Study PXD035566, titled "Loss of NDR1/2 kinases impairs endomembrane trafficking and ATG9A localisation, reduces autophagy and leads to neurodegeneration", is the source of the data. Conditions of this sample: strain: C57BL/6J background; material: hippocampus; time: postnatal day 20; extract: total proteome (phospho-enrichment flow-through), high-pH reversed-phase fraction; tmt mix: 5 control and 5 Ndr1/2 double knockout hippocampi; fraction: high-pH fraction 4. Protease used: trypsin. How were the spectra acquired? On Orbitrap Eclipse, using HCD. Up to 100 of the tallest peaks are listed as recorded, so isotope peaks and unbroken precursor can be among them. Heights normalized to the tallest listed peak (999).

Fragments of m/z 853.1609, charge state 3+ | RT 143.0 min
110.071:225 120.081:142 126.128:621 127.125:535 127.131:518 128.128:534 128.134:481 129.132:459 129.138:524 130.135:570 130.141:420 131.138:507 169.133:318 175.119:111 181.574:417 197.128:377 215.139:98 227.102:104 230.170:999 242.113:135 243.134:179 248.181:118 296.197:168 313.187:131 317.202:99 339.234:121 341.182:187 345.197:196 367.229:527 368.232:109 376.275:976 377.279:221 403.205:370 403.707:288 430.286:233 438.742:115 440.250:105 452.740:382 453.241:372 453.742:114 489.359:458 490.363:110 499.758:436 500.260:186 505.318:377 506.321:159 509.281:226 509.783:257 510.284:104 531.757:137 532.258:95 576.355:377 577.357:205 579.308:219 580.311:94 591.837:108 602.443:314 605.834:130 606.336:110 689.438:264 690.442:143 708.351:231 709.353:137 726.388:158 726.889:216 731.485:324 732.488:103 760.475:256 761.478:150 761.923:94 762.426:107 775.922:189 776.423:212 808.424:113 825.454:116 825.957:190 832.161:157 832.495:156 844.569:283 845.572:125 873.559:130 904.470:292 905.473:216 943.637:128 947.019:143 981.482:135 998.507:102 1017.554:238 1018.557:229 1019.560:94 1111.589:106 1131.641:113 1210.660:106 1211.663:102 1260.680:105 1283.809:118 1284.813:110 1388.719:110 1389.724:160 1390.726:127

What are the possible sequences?
1. [TMT6plex]-DIM[Oxidation]ERGDLVPSGVVLELLK[TMT6plex] (secure)

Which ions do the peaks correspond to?
- y1, 376.275
- y2, 489.359
- y3, 602.443
- y4, 731.485
- y5, 844.569
- y6, 943.637
- y10, 1283.809
- b1, 345.197
- b7^2, 531.757
- b7-CH4SO, 998.507
- b8-CH4SO, 1111.589
- b9-CH4SO, 1210.660
- a1, 317.202
- a2, 430.286
- int. PSG, 242.113
- int. VPSG, 341.182
- int. PSGVV, 440.250
- intact tag, 230.170
- reporter ion, 126.128
- reporter ion, 127.125
- reporter ion, 127.131
- reporter ion, 128.128
- reporter ion, 128.134
- reporter ion, 129.132
- reporter ion, 129.138
- reporter ion, 130.135
- reporter ion, 130.141
- reporter ion, 131.138
- y1+i, 377.279
- y2+i, 490.363
- b7^2+i, 532.258
- y4+i, 732.488
- y5+i, 845.572
- b9-CH4SO+i, 1211.663
- y10+i, 1284.813
Likely co-fragmented peptide: [TMT6plex]-HPDEPVLLEEPVVLALAEK[TMT6plex]/3 at m/z 852.83, with y2 505.318, y3 576.355, b3 579.308, y4 689.438, b4 708.351, y5 760.475, y6 873.559, b6 904.470, b7 1017.554, b10 1388.719